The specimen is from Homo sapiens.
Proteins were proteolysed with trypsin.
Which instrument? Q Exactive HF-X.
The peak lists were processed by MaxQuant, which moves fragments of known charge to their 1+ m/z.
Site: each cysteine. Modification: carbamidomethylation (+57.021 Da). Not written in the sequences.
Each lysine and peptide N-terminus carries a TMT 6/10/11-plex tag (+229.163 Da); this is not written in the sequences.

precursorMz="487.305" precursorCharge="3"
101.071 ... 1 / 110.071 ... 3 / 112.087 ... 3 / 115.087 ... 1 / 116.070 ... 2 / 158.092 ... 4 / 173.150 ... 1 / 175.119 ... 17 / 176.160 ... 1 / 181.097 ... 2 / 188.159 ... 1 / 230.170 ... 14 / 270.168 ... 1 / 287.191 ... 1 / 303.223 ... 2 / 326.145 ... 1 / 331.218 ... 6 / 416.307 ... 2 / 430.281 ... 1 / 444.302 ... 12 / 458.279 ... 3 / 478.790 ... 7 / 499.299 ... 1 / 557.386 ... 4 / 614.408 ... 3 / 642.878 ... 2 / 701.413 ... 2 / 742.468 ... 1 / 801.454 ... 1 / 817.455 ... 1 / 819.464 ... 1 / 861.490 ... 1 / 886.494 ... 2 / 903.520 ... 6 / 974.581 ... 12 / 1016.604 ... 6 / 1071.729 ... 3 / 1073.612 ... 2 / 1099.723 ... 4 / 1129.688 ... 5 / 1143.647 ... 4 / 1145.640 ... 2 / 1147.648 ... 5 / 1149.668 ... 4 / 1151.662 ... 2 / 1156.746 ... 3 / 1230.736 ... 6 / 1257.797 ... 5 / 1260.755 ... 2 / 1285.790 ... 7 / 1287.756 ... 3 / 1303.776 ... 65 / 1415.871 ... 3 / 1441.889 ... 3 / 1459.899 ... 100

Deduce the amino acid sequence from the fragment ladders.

Precursor at m/z 487.305 and 3+, hence neutral mass 1458.893 Da.

y series from the C-terminal end, starting value H2O + H+ (19.018):
y1 175.119: +156.101 = R
y ion 903.520: +728.401 = a gap (residues unknown)
y ion 1016.604: +113.084 = L/I
y ion 1129.688: +113.084 = L/I
How far from the last y ion to MH+? 330.21 = T with the terminal +229.16

b series from the N-terminal end, starting value H+ (1.007):
b1 331.218: +330.211 = T with the terminal +229.16
b2 444.302: +113.084 = L/I
b3 557.386: +113.084 = L/I
b4 614.408: +57.022 = G
b5 742.468: +128.060 = Q
b6 1099.723: +357.255 = K(+229.16)
b7 1156.746: +57.023 = G
b8 1285.790: +129.044 = E
Gap between the last b ion and the whole peptide (MH+, less water): 156.10 = R

Spectrum assigned to TIIGQKGER (calc. 1458.892 Da). The mass differences alone cannot distinguish L from I.

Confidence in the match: secure
Peaks accounted for:
1459.90: precursor
175.12: y1
230.17: tag ion
444.30: b2
1285.79: b8
331.22: b1
1016.60: y7
903.52: y6
1129.69: y8
1257.80: a8
557.39: b3
1099.72: b6
158.09: y1-NH3
112.09: R-NH3 immonium
1156.75: b7
614.41: b4
1071.73: a6
886.49: y6-NH3
416.31: a2
701.41: y4-NH3
303.22: a1
181.10: y3++
742.47: b5
101.07: Q immonium